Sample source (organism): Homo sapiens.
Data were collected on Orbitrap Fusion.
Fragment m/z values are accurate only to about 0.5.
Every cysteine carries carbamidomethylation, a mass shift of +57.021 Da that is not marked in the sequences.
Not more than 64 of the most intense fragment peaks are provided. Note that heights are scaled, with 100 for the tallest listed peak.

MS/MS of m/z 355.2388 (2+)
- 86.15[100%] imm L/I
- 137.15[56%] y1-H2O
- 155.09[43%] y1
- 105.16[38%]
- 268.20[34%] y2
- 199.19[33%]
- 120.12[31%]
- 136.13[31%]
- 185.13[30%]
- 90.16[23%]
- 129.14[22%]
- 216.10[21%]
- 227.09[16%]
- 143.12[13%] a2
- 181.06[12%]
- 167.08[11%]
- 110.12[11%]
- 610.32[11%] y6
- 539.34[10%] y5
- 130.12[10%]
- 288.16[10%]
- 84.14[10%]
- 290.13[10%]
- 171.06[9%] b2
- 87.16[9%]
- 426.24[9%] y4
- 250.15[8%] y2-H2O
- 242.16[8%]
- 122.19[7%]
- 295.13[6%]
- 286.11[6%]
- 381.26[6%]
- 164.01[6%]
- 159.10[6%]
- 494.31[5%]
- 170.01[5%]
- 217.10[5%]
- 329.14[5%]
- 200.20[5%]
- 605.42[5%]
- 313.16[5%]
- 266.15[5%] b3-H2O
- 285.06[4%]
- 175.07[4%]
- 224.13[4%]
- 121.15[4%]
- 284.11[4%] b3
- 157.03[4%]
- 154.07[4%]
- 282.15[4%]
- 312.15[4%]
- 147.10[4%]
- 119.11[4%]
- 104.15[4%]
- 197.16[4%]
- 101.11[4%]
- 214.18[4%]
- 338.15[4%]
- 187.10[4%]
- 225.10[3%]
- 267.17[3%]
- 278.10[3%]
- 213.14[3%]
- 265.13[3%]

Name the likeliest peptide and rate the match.
- VALSALK(+8): high, 99%

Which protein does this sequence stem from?
Rho-related GTP-binding protein RhoF (RHOF, Q9HBH0), residues 191 to 197.

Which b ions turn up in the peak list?
b2 and b3.

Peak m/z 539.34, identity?
Assignment for m/z 539.34: y5, i.e. the last 5 residues (LSALK), charge 1+.

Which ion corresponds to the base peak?
The ion observed at m/z 86.15 is imm L/I. It represents the immonium ion of leucine or isoleucine.